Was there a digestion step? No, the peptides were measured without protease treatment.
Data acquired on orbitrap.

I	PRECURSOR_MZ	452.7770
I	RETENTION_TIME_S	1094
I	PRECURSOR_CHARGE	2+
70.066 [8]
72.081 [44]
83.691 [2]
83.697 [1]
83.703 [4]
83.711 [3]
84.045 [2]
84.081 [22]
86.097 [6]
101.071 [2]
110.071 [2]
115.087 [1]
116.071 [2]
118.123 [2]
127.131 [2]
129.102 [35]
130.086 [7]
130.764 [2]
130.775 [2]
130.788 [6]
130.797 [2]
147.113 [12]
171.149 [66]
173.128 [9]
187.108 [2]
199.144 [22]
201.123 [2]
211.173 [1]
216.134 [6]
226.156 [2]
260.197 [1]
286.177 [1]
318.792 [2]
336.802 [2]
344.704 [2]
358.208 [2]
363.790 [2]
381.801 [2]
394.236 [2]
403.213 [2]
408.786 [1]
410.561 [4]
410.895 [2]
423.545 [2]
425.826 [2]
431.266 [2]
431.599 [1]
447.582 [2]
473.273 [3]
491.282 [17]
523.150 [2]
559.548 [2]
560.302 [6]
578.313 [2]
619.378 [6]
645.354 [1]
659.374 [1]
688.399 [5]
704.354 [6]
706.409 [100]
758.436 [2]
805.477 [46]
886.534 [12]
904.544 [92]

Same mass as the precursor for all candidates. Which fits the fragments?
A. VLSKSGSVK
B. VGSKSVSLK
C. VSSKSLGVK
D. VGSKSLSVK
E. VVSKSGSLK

Selected: E, VVSKSGSLK. b and y ion matches: 4 for A, 5 for B, 5 for C, 4 for D and 10 for E.

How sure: 0.99
Peak identities: 72.081 imm(V); 84.081 imm(K-NH3); 86.097 imm(L/I); 129.102 y1-H2O; 130.086 y1-NH3; 147.113 y1; 171.149 a2; 173.128 int(SL-CO); 187.108 int(VS); 199.144 b2; 201.123 int(SL); 216.134 int(SK); 260.197 y2; 286.177 b3; 344.704 y7-H2O^2; 394.236 y8-H2O^2; 473.273 y5-H2O; 491.282 y5; 619.378 y6; 645.354 b7; 688.399 y7-H2O; 706.409 y7; 758.436 b8; 805.477 y8; 904.544 precursor